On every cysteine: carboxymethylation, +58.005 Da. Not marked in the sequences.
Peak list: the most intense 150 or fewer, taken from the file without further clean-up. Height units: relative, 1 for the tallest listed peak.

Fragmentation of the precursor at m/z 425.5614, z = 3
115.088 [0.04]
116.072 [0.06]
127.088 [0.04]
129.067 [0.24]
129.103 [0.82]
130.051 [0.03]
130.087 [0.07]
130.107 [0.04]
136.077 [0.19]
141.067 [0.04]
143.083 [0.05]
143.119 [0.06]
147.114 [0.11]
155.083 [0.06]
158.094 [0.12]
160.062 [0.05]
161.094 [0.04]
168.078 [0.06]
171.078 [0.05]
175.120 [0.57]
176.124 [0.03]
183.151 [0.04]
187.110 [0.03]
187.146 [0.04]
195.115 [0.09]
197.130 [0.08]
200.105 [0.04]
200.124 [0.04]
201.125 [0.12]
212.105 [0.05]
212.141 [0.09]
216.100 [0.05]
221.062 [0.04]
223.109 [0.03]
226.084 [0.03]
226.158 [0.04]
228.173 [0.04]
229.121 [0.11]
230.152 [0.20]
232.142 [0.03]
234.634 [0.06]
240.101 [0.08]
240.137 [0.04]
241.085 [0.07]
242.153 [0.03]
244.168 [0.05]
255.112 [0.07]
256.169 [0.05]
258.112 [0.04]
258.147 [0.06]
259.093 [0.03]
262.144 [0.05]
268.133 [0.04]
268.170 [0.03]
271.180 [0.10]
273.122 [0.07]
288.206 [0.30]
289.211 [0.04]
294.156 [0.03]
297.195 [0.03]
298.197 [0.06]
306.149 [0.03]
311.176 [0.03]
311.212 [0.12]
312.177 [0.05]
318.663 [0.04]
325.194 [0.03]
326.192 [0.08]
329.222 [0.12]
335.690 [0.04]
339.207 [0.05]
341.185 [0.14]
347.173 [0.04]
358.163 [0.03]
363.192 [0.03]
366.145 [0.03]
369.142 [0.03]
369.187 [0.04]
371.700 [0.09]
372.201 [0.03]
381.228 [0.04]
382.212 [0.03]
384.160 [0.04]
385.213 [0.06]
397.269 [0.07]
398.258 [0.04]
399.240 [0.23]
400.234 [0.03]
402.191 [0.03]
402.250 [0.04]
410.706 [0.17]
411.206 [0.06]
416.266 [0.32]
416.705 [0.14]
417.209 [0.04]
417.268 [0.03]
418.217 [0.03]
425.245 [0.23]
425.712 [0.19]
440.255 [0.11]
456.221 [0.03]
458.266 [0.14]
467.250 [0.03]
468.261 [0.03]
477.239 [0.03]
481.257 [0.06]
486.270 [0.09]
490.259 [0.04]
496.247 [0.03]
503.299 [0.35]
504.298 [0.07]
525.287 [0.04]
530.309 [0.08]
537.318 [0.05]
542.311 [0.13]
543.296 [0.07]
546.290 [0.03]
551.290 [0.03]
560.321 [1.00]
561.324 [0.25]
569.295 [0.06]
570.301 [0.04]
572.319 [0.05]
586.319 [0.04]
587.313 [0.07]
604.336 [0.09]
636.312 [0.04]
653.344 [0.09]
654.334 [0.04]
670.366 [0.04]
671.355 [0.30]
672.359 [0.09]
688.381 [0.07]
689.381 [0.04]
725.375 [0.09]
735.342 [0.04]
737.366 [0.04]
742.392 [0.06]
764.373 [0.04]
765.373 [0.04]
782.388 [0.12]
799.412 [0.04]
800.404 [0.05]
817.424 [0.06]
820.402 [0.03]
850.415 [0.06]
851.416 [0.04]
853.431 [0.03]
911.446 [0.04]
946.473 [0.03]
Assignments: y5 (560.321) | y1 (175.120) | y4 (503.299) | y3 (416.266) | y6-17 (671.355) | y2 (288.206) | y5 13C (561.324) | y3-17 (399.240) | b2 (230.152) | b4 (458.266) | y5-18 (542.311) | b3 (329.222) | internal-VE-28 (201.125) | b3-18 (311.212) | y1-17 (158.094) | internal-VE (229.121) | b4-18 (440.255) | y2-17 (271.180) | y6-17 13C (672.359) | b2-18 (212.141) | y4-17 (486.270) | internal-EQ-18 (240.101) | internal-QGS (273.122) | internal-EE-18 (241.085) | internal-QGS-18 (255.112) | y6 (688.381) | y5-17 (543.296) | b5 (587.313) | y7 (817.424) | b5-18 (569.295) | y7-17 (800.404) | internal-SQ (216.100) | y6 13C (689.381) | y6-18^2 (335.690) | y7-18 (799.412) | y3-18 (398.258) | y6-18 (670.366) | y3-17^2 (200.124) | b5-18 13C (570.301) | internal-EQ (258.112) | internal-KV (228.173) | y2 13C (289.211) | y3 13C (417.268) | y1 13C (176.124) | y8 (946.473) | b5^2 (294.156) | internal-QL (242.153) | internal-VEE (358.163) | internal-EE (259.093)
Likeliest peptide: TKVEEQGSQLR (secure, 98%)
Modifications: none; Error: -0.2 ppm; Intensity explained: 49%; Order not shown by the fragments: T1-K2

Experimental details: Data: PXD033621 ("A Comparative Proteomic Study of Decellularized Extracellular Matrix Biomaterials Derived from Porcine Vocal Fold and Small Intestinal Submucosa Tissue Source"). Organism of origin: Sus scrofa. Sample details: material: small intestinal submucosa; treatment: decellularized (commercial). Digestion protease: trypsin. The instrument used was Orbitrap Fusion.